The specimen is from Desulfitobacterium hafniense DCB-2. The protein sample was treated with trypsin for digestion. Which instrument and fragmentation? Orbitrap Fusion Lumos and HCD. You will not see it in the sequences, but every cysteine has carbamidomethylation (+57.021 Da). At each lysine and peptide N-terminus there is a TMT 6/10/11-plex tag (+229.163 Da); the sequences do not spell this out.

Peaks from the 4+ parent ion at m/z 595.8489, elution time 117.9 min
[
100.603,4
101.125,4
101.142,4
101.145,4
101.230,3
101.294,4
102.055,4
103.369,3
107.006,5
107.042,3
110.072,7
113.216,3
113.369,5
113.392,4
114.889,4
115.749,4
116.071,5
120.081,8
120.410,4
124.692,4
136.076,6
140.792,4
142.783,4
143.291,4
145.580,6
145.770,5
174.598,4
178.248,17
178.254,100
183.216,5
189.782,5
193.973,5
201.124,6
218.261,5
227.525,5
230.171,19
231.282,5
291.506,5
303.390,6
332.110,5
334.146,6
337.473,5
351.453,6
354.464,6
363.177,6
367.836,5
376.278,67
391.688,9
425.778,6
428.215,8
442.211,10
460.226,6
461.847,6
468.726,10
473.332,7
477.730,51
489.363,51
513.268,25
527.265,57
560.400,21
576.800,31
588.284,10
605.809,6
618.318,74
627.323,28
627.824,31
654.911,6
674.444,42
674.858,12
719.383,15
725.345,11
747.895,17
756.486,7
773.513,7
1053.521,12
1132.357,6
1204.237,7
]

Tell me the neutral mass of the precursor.
Evaluating 4 × (m/z − 1.00728) gives 2379.366 Da.

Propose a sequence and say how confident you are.
DDQHGTAVVTLAGLVNALK
Match confidence: 99%

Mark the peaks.
m/z 618.32: b10-H2O++
m/z 376.28: y1
m/z 527.27: b8++
m/z 477.73: b7++
m/z 489.36: y2
m/z 674.44: y4
m/z 576.80: b9++
m/z 627.82: b10++ iso1
m/z 627.32: b10++
m/z 560.40: y3
m/z 230.17: whole tag
m/z 747.90: b13++
m/z 719.38: b12++
m/z 1053.52: b8
m/z 674.86: b11-H2O++
m/z 725.35: b4
m/z 442.21: b6++
m/z 468.73: b7-H2O++
m/z 588.28: b3
m/z 391.69: b5++
m/z 110.07: immonium H
m/z 773.51: y5
m/z 756.49: y5-NH3
m/z 460.23: b2
m/z 363.18: b4++
m/z 201.12: int. VT